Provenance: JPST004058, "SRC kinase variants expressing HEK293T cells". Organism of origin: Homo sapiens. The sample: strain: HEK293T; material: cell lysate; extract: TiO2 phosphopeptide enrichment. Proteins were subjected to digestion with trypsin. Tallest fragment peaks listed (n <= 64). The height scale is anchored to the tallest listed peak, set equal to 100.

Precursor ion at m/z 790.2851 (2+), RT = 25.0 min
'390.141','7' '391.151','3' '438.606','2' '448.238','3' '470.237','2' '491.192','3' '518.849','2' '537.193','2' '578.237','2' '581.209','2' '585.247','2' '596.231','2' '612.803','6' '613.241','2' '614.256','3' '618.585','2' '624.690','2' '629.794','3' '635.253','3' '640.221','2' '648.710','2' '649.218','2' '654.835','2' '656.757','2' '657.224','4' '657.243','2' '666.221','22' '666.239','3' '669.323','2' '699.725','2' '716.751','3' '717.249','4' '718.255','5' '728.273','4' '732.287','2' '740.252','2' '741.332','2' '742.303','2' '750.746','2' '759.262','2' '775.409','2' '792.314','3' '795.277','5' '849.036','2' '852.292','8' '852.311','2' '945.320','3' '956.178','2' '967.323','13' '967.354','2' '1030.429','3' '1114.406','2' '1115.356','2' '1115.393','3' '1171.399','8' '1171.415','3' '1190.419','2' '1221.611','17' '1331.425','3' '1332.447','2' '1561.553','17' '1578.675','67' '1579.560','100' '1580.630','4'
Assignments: 390.141: y2 +Y(ph)K; 491.192: y3 +T; 635.253: y5 +GS; 795.277: y6 +C(cam); 852.292: y7 +G; 967.323: y8 +D; 1114.406: y9 +F; 1171.415: y10 +G; 1331.425: y11 +C(cam); 666.221: y11^2+; 716.751: y12^2+ +T; 613.241: b5; 728.273: b6 +D; 945.320: b8 +GC(cam); 1190.419: b11 +GST; 657.224: y11-18^2+; 391.151: b3-18; 585.247: a5; 1579.560: prec; 717.249: y12^2+ 13C
Plausible peptides:
#1 FTC(cam)GFDGC(cam)GSTY(ph)K (prob. 99%)
Modified residues: carbamidomethylation on C3, carbamidomethylation on C8 and phosphorylation on Y12; Formula: C64H91N16O25PS2; Precursor mass error: +2.3 ppm; Explained intensity: 50%; Protein match: Zinc finger protein Rlf (RLF, Q13129); Order not shown by the fragments: G9-S10, Y12-K13